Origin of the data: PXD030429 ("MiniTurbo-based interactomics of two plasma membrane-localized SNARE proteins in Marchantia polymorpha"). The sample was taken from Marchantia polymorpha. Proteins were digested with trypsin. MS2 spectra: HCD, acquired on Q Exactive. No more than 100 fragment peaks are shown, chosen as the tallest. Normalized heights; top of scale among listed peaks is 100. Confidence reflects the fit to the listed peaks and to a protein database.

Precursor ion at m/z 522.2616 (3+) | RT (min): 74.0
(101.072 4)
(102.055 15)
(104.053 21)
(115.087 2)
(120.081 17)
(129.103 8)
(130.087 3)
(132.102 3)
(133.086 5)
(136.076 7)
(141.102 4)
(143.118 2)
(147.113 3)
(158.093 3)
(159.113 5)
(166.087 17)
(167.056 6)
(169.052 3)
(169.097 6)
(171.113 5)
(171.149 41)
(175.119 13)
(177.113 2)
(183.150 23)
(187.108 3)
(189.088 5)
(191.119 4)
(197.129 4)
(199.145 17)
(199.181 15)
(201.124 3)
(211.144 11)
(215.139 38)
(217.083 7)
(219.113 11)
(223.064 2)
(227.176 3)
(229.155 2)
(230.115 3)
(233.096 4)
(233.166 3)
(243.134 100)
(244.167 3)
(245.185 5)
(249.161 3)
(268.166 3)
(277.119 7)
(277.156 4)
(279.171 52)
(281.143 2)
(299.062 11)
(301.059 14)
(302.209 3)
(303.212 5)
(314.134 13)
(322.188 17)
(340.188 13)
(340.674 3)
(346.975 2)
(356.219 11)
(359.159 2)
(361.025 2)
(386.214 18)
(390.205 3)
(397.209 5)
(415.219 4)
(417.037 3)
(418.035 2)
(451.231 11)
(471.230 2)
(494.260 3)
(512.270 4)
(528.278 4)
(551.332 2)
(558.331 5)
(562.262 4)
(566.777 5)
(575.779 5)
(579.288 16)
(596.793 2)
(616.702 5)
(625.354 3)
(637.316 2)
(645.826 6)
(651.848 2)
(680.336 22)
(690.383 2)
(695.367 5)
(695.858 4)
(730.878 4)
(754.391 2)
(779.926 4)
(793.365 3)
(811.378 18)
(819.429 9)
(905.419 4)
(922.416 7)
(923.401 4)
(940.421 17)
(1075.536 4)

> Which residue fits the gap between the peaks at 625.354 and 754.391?
Delta = 129.037; match: glutamate (E) (residue mass 129.043).

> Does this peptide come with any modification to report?
No modifications to list.

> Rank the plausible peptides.
VVSEPIEMTQEFR
P(correct): 0.99

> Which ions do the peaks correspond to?
immonium Q = 101.072, immonium E = 102.055, immonium M = 104.053, immonium F = 120.081, y1-NH3 = 158.093, a2 = 171.149, y1 = 175.119, b2 = 199.145, b3-H2O = 268.166, y4-H2O++ = 281.143, internal-SEP = 314.134, y2 = 322.188, internal-EPI = 340.188, y5++ = 340.674, internal-TQE = 359.159, b4-H2O = 397.209, b4 = 415.219, y3 = 451.231, internal-PIEM = 471.230, b5-H2O = 494.260, b5 = 512.270, y4-NH3 = 562.262, y9-H2O++ = 566.777, y9++ = 575.779, y4 = 579.288, b6 = 625.354, y5 = 680.336, b7 = 754.391, y6-H2O = 793.365, y6 = 811.378, y7-H2O = 922.416, y7-NH3 = 923.401, y7 = 940.421

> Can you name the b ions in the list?
b2, b4, b5, b6 and b7.

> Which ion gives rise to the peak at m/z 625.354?
mz=625.354; ion=b6; description=the first 6 residues (VVSEPI), charge 1+

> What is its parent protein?
NADH dehydrogenase [ubiquinone] iron-sulfur protein 3 (NAD9, P34944), residues 163 to 175.